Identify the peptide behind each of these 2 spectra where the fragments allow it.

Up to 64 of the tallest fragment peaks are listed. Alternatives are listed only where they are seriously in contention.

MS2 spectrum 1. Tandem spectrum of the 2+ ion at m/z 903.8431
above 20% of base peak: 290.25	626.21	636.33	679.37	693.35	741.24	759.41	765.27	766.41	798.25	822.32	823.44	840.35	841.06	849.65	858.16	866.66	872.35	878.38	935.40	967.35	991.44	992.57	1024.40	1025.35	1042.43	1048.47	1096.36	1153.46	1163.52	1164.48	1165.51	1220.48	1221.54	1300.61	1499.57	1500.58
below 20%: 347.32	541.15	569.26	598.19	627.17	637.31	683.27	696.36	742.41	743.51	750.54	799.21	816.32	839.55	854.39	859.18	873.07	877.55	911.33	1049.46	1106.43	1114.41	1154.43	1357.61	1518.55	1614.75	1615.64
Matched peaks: nothing assigned
Assignment: unassigned

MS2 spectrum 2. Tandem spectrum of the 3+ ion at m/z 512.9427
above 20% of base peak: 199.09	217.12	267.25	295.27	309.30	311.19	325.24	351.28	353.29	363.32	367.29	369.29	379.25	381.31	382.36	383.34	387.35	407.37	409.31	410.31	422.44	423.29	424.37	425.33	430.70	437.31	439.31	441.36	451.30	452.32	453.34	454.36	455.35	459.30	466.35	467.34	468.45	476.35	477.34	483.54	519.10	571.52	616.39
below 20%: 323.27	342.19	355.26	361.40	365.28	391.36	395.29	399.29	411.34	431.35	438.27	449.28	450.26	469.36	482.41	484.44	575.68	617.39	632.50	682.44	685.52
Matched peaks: 387.35 -> y3 +IVR | 571.52 -> y5 +AL | 685.52 -> y6 +N | 407.37 -> y7(2+) +Q | 483.54 -> b8(2+) | 632.50 -> b11(2+) +ALI | 369.29 -> y3-18
Assignment: LGE[Carbamidomethyl]YGFQNALIVR - 0.20 or [Carbamidomethyl]-LGEYGFQNALIVR - 0.20

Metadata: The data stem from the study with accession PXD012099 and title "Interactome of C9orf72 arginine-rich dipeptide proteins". The specimen is from Drosophila melanogaster. The study identifies in vivo interaction partners of the toxic C9orf72 arginine-rich dipeptide repeat proteins (polyGR, polyPR) in adult Drosophila neurons. Tagged dipeptide proteins were expressed in adult neurons and purified by tandem affinity purification for LC-MS/MS, with polyGA as negative control and three independent replicates. Sample conditions: material: brain (adult neurons); genotype: elavGS-driven polyGR (90-100 repeats) with GSTAP tag; treatment: bait: polyGR; extract: tandem affinity purification (GSTAP). The digestion used trypsin. Spectra were recorded on LTQ Orbitrap Velos using CID fragmentation. Fragment m/z values are accurate only to about 0.5.